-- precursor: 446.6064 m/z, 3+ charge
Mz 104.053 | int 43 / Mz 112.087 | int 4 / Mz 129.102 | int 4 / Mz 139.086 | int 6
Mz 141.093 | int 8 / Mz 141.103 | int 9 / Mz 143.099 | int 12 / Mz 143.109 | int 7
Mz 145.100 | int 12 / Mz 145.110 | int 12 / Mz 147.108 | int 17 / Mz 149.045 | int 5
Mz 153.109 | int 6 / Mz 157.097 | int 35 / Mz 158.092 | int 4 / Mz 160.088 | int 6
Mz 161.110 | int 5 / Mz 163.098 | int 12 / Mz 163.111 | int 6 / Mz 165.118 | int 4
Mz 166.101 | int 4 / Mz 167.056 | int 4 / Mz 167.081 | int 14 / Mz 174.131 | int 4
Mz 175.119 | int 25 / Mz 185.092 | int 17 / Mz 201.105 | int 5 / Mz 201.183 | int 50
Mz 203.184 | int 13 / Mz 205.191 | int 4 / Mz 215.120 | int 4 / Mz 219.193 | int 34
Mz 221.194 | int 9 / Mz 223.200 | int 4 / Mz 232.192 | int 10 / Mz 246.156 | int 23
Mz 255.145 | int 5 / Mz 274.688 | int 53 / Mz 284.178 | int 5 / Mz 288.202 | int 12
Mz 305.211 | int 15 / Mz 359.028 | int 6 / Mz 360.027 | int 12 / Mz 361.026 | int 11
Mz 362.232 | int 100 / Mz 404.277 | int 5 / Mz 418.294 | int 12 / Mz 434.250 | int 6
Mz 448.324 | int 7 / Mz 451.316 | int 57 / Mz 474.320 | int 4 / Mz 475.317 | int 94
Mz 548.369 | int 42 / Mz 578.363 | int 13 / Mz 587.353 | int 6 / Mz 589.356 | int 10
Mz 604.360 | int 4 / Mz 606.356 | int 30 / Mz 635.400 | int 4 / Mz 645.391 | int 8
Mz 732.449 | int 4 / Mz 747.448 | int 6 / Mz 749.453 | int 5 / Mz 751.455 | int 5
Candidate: [iTRAQ8plex]-GLMPSPK[iTRAQ8plex]
Confidence: 98%
Modifications: an iTRAQ 8-plex tag on the N-terminus and an iTRAQ 8-plex tag on K7; Formula: C46[13C]14H104N14[15N]2O15S; Mass error: -1.8 ppm; Cleavages seen: 6 of 6; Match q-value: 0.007; From protein: Large ribosomal subunit protein uL1 (rplA, B0JNQ5); Measured neutral mass: 1336.797 Da
Peak identities:
104.053 → imm. M
157.097 → internal PS-CO
167.081 → internal PS-H2O
185.092 → internal PS
274.688 → y2++
305.211 → tag ion
362.232 → b1+
451.316 → y1+
475.317 → b2+
548.369 → y2+
578.363 → a3+
606.356 → b3+
635.400 → y3+
732.449 → y4+

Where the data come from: The sample was prepared from Microcystis aeruginosa. Cells ground in liquid nitrogen, TCA/acetone precipitation, SDT lysis, FASP trypsin digestion, 8-plex iTRAQ labelling, pooled, SCX fractionation into 15 fractions, C18 nanoLC-MS/MS (60 min) on Q Exactive, positive mode, top-10 HCD. Experimental condition: strain: FACHB-905; material: cells; medium: BG-11 with varied phosphorus; time: 7 days; mixed conditions: phosphorus 5.4 mg/L (2 replicates), 0.054 mg/L (3 replicates), 0 mg/L (3 replicates); fraction: SCX fraction 7. The protease here was trypsin. Acquisition details: instrument Q Exactive HF, fragmentation HCD.